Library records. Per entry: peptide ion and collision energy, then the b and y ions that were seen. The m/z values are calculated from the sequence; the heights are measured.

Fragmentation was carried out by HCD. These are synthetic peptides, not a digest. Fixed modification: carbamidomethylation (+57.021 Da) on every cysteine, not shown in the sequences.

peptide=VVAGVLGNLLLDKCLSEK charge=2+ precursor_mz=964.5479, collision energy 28
147.113 100 y1
199.144 150 b2
270.181 110 b3
276.155 60 y2
327.203 599 b4
363.187 180 y3
426.271 350 b5
476.271 70 y4
539.355 140 b6
596.377 70 b7
636.302 110 y5
695.374 120 y12^2
710.420 50 b8
751.916 340 y13^2
764.397 300 y6
801.450 110 y14^2
823.504 170 b9
829.961 360 y15^2
865.479 999 y16^2
879.424 280 y7
915.014 150 y17^2
936.588 70 b10
992.508 360 y8
1105.592 390 y9
1164.699 40 b12
1218.676 200 y10
1332.719 150 y11
1389.741 969 y12
1452.824 40 b14
1502.825 639 y13
1565.908 50 b15
1601.893 60 y14
1658.915 110 y15
1729.952 150 y16
1781.983 40 b17

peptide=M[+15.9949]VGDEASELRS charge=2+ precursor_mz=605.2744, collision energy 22
247.111 659 b2
262.151 120 y2
304.133 120 b3
375.235 150 y3
419.159 160 b4
504.278 100 y4
531.757 10 y10^2
548.202 150 b5
552.753 400 b10^2
591.310 320 y5
619.239 110 b6
662.347 290 y6
706.271 30 b7
791.389 190 y7
835.314 40 b8
906.416 150 y8
948.398 30 b9
963.438 999 y9
1062.506 60 y10

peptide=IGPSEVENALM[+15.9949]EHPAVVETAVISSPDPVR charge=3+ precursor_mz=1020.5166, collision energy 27
171.113 95 b2
175.119 95 y1
268.166 95 b3
355.198 95 b4
371.240 808 y3
484.240 238 b5
583.320 713 y5
670.352 523 y6
712.330 285 b13^2
757.384 904 y7
760.856 143 b14^2
796.375 143 b15^2
818.949 238 y16^2
826.394 48 b8
845.909 285 b16^2
870.468 857 y8
887.478 143 y17^2
895.443 238 b17^2
897.431 95 b9
959.964 190 b18^2
969.536 571 y9
1010.488 333 b19^2
1025.517 285 y19^2
1040.573 285 y10
1046.007 285 b20^2
1082.059 380 y20^2
1095.541 285 b21^2
1117.578 285 y21^2
1141.621 285 y11
1152.083 95 b22^2
1174.599 571 y22^2
1195.599 48 b23^2
1239.121 999 y23^2
1270.664 285 y12
1288.655 761 y24^2
1353.176 238 y25^2
1369.732 285 y13
1396.692 190 y26^2
1423.652 143 b13
1445.219 48 y27^2
1468.801 95 y14
1473.729 95 y28^2
1636.891 333 y16

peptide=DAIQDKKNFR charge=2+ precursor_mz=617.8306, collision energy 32
175.119 200 y1
187.071 370 b2
300.155 190 b3
322.187 110 y2
346.714 120 y5^2
436.230 190 y3
468.257 190 y7^2
524.799 589 y8^2
560.317 410 y9^2
564.325 380 y4
692.420 689 y5
807.447 759 y6
935.506 999 y7
1048.590 110 y8

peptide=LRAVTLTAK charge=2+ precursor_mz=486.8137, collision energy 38
147.113 999 y1
218.150 609 y2
270.192 130 b2
271.176 70 b5^2
319.198 220 y3
327.719 10 b6^2
341.230 80 b3
378.242 60 b7^2
430.272 10 y8^2
432.282 30 y4
440.298 200 b4
533.329 40 y5
541.346 799 b5
632.398 10 y6
654.430 579 b6
703.435 60 y7
755.477 360 b7
826.515 130 b8

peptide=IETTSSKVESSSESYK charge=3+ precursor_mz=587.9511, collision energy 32
147.113 190 y1
199.108 30 y3^2
243.134 420 b2
307.145 10 y5^2
310.176 90 y2
344.182 30 b3
397.208 130 y3
488.253 10 b9^2
526.251 50 y4
572.280 80 y10^2
613.283 80 y5
615.796 80 y11^2
619.293 40 b6
659.312 240 y12^2
683.323 20 b13^2
700.315 80 y6
709.836 250 y13^2
760.360 999 y14^2
787.347 200 y7
824.881 430 y15^2
916.389 350 y8
1015.458 300 y9
1143.553 70 y10
1230.585 60 y11
1317.617 60 y12

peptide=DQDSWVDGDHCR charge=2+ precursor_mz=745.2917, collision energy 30
175.119 140 y1
244.093 460 b2
335.150 140 y2
359.120 330 b3
446.152 220 b4
472.209 539 y3
522.719 40 y8^2
566.235 180 y9^2
587.235 80 y4
623.749 120 y10^2
632.231 80 b5
644.257 629 y5
687.778 60 y11^2
759.284 999 y6
858.352 929 y7
1044.432 340 y8
1131.464 300 y9
1246.491 330 y10

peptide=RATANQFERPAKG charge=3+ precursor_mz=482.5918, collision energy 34
200.619 20 b4^2
204.134 190 y2
228.146 130 b2
257.640 260 b5^2
264.666 50 y5^2
275.171 30 y3
321.670 80 b6^2
329.193 609 b3
395.204 20 b7^2
400.230 989 b4
402.722 60 y7^2
466.751 10 y8^2
514.273 999 b5
523.773 70 y9^2
528.325 180 y5
537.776 210 b9^2
586.302 90 b10^2
621.821 400 b11^2
642.332 430 b6
657.368 519 y6
685.868 30 b12^2
789.400 30 b7
804.436 519 y7
918.443 40 b8
932.495 70 y8
1046.538 10 y9

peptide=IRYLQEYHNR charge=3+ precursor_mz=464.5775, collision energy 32
175.119 350 y1
213.614 450 y3^2
217.132 20 b3^2
270.192 180 b2
273.674 10 b4^2
289.162 390 y2
295.146 330 y4^2
337.703 80 b5^2
359.667 20 y5^2
402.224 30 b6^2
426.221 999 y3
433.256 250 b3
480.238 20 y7^2
546.340 529 b4
552.285 20 b8^2
561.770 30 y8^2
589.284 559 y4
639.821 60 y9^2
674.398 350 b5
718.327 340 y5
803.441 450 b6
846.385 60 y6
966.504 90 b7

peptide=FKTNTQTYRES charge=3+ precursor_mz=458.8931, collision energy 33
106.050 70 y1
276.171 140 b2
296.658 90 b5^2
328.156 40 y5^2
377.218 40 b3
391.194 160 y3
491.261 70 b4
550.254 30 y9^2
554.257 519 y4
592.309 50 b5
614.302 50 y10^2
655.305 999 y5
783.363 110 y6

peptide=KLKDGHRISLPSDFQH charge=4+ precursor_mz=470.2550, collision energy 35
156.077 999 y1
242.186 50 b2
284.135 100 y2
340.198 120 b6^2
345.873 80 b9^3
365.661 310 y6^2
370.281 20 b3
383.568 40 b10^3
418.248 50 b7^2
431.204 130 y3
474.791 30 b8^2
485.308 40 b4
518.307 410 b9^2
546.231 200 y4
574.849 809 b10^2
633.263 380 y5
697.352 20 y12^2
724.404 70 b13^2
730.315 130 y6

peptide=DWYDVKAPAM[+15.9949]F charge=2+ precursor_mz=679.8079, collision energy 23
166.086 90 y1
302.114 160 b2
313.122 20 y2
465.177 30 b3
481.212 60 y4
529.255 10 y9^2
552.249 30 y5
580.204 40 b4
597.268 40 b10^2
680.344 999 y6
779.412 50 y7
878.404 40 b7
894.439 120 y8
1046.494 40 b9
1057.502 150 y9
1193.530 10 b10